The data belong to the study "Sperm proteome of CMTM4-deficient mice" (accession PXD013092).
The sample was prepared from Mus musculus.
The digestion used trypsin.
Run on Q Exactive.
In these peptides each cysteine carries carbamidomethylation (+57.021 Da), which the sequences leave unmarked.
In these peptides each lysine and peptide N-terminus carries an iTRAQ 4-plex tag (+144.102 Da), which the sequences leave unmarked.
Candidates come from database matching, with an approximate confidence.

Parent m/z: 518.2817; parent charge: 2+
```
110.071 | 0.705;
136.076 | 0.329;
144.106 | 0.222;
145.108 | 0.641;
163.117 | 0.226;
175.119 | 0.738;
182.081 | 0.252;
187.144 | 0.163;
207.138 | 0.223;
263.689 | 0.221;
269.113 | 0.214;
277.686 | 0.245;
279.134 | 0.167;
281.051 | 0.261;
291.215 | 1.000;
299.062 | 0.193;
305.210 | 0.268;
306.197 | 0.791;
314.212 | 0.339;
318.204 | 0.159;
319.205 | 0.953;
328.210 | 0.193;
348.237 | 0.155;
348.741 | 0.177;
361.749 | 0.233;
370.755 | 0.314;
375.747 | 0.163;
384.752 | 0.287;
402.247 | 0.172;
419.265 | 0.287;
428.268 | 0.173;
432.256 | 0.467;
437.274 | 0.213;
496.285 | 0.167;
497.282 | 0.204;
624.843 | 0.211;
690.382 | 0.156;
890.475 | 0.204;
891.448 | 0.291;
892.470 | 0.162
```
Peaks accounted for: 145.108 [cleaved tag], 175.119 [y1], 402.247 [b3], 432.256 [y4]
Proposed sequence: GLSSN[+0.9840]SAVR
How sure: 45%
Could also be: -
Observed mass: 1034.549 Da